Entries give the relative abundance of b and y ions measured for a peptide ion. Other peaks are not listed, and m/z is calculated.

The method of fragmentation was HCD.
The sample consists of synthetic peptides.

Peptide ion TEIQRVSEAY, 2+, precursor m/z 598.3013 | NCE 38
182.08 100 y(1)
231.10 93 b(2)
253.12 31 y(2)
314.67 3 b(5)++
344.18 5 b(3)
364.21 2 b(6)++
407.72 2 b(7)++
472.24 6 b(4)
628.34 33 b(5)
724.36 21 y(6)
727.41 9 b(6)
814.44 17 b(7)
852.42 54 y(7)
943.48 82 b(8)
965.51 99 y(8)
1014.52 20 b(9)
1094.55 9 y(9)

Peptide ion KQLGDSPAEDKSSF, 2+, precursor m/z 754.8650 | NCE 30
166.09 30 y(1)
253.12 30 y(2)
257.16 48 b(2)
340.15 13 y(3)
370.24 70 b(3)
427.27 13 b(4)
440.71 4 y(8)++
468.25 57 y(4)
542.29 91 b(5)
583.27 57 y(5)
585.29 17 b(11)++
628.81 100 b(12)++
629.33 100 b(6)
672.33 70 b(13)++
690.82 13 y(13)++
712.31 22 y(6)
783.35 9 y(7)
797.42 39 b(8)
880.40 70 y(8)
926.46 61 b(9)
967.44 57 y(9)
1041.48 78 b(10)
1082.46 9 y(10)
1139.49 52 y(11)
1169.58 22 b(11)
1252.57 61 y(12)
1380.63 9 y(13)

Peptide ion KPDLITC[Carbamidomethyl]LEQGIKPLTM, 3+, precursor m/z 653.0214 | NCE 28
150.06 89 y(1)
226.15 7 b(2)
251.11 57 y(2)
334.70 2 b(6)++
341.18 2 b(3)
351.71 2 y(6)++
414.72 14 b(7)++
444.25 16 y(8)++
454.27 12 b(4)
461.24 56 y(4)
471.26 17 b(8)++
508.78 5 y(9)++
535.78 34 b(9)++
565.32 2 y(10)++
567.35 40 b(5)
589.34 51 y(5)
599.81 16 b(10)++
628.32 26 b(11)++
645.33 2 y(11)++
668.40 24 b(6)
684.86 5 b(12)++
695.86 2 y(12)++
702.42 22 y(6)
748.91 4 b(13)++
759.44 100 y(7)
797.44 5 b(14)++
828.43 76 b(7)
853.98 57 b(15)++
887.50 50 y(8)
904.50 45 b(16)++
941.51 60 b(8)
1016.54 21 y(9)
1070.56 44 b(9)
1129.63 3 y(10)
1198.61 7 b(10)
1255.64 9 b(11)
1368.72 17 b(12)

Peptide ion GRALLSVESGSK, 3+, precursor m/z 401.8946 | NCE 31
147.11 31 y(1)
189.60 2 y(4)++
214.13 6 b(2)
234.14 24 y(2)
256.17 2 b(5)++
285.17 18 b(3)
291.17 29 y(3)
299.69 6 b(6)++
303.66 2 y(6)++
347.17 1 y(7)++
378.20 78 y(4)
398.25 86 b(4)
507.24 100 y(5)
511.34 56 b(5)
598.37 78 b(6)
606.31 32 y(6)
693.34 42 y(7)
697.44 12 b(7)
806.43 3 y(8)
826.48 2 b(8)

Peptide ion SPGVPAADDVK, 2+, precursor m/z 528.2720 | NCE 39
147.11 10 y(1)
185.09 25 b(2)
242.11 100 b(3)
246.18 21 y(2)
341.18 12 b(4)
358.18 4 y(7)++
361.21 10 y(3)
476.24 7 y(4)
547.27 11 y(5)
618.31 10 y(6)
715.36 91 y(7)
814.43 3 y(8)
871.45 7 y(9)

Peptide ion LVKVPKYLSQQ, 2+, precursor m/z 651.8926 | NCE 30
147.08 23 y(1)
213.16 15 b(2)
275.14 5 y(2)
341.25 16 b(3)
362.17 6 y(3)
432.23 3 y(7)++
440.32 58 b(4)
475.25 3 y(4)
545.82 26 y(9)++
578.86 3 b(10)++
595.35 4 y(10)++
638.31 5 y(5)
766.41 3 y(6)
863.46 100 y(7)
941.62 5 b(8)
962.53 23 y(8)
1028.65 3 b(9)
1090.63 18 y(9)
1156.71 6 b(10)

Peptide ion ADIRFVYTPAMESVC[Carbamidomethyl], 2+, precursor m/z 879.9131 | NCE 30
179.05 100 y(1)
278.12 38 y(2)
365.15 9 y(3)
456.26 8 b(4)
494.19 7 y(4)
567.80 19 b(10)++
603.32 5 b(5)
633.32 6 b(11)++
702.39 16 b(6)
793.32 21 y(7)
865.46 25 b(7)
966.50 66 b(8)
1134.59 48 b(10)
1265.63 18 b(11)
1394.68 14 b(12)
1481.71 11 b(13)
1580.78 7 b(14)

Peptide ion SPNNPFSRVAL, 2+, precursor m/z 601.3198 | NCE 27
132.10 9 y(1)
185.09 10 b(2)
203.14 12 y(2)
299.14 5 b(3)
302.21 1 y(3)
395.23 7 y(7)++
413.18 37 b(4)
450.72 10 b(8)++
452.26 2 y(8)++
458.31 6 y(4)
500.25 26 b(9)++
509.28 3 y(9)++
510.23 2 b(5)
535.77 47 b(10)++
545.34 9 y(5)
557.80 23 y(10)++
657.30 2 b(6)
692.41 9 y(6)
789.46 100 y(7)
900.43 3 b(8)
903.50 24 y(8)
999.50 10 b(9)
1017.55 17 y(9)
1070.54 4 b(10)

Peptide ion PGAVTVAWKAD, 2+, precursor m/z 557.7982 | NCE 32
134.04 13 y(1)
155.08 43 b(2)
205.08 8 y(2)
226.12 100 b(3)
325.19 53 b(4)
333.18 53 y(3)
426.23 16 b(5)
491.28 15 b(10)++
519.26 20 y(4)
525.30 15 b(6)
590.29 26 y(5)
596.34 23 b(7)
689.36 13 y(6)
782.42 7 b(8)
790.41 39 y(7)
889.48 13 y(8)
960.51 9 y(9)
1017.54 21 y(10)

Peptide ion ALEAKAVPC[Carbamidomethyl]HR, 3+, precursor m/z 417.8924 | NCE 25
175.12 6 y(1)
185.13 31 b(2)
285.13 43 y(4)++
312.18 7 y(2)
314.17 5 b(3)
334.67 1 y(5)++
370.19 1 y(6)++
385.21 3 b(4)
434.23 15 y(7)++
469.75 32 y(8)++
470.75 4 b(9)++
472.21 12 y(3)
513.30 4 b(5)
534.27 93 y(9)++
569.26 100 y(4)
584.34 16 b(6)
590.82 23 y(10)++
668.33 13 y(5)
683.41 9 b(7)
739.37 18 y(6)
867.46 2 y(7)

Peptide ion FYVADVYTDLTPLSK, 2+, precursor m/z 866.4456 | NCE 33
147.11 2 y(1)
234.14 18 y(2)
311.14 99 b(2)
347.23 3 y(3)
410.21 24 b(3)
444.28 100 y(4)
481.24 3 b(4)
545.33 19 y(5)
596.27 11 b(5)
658.41 10 y(6)
695.34 4 b(6)
773.44 9 y(7)
874.49 19 y(8)
1037.55 33 y(9)
1136.62 10 y(10)
1251.65 16 y(11)
1322.68 22 y(12)
1421.75 10 y(13)

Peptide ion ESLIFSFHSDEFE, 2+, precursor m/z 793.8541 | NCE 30
148.06 41 y(1)
217.08 31 b(2)
295.13 40 y(2)
330.17 75 b(3)
443.25 17 b(4)
763.29 45 y(6)
910.36 13 y(7)
997.39 74 y(8)
1144.46 100 y(9)
1257.54 32 y(10)
1292.58 25 b(11)

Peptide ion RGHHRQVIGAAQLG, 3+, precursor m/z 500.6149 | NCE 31
189.12 12 y(2)
436.24 1 b(7)++
492.78 2 b(8)++
521.29 6 b(9)++
556.81 25 b(10)++
592.33 44 b(11)++
656.36 100 b(12)++

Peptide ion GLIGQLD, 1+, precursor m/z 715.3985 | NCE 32
134.04 36 y(1)
171.11 64 b(2)
247.13 93 y(2)
284.20 100 b(3)
341.22 51 b(4)
375.19 22 y(3)
432.21 13 y(4)
469.28 44 b(5)
545.29 24 y(5)
582.36 18 b(6)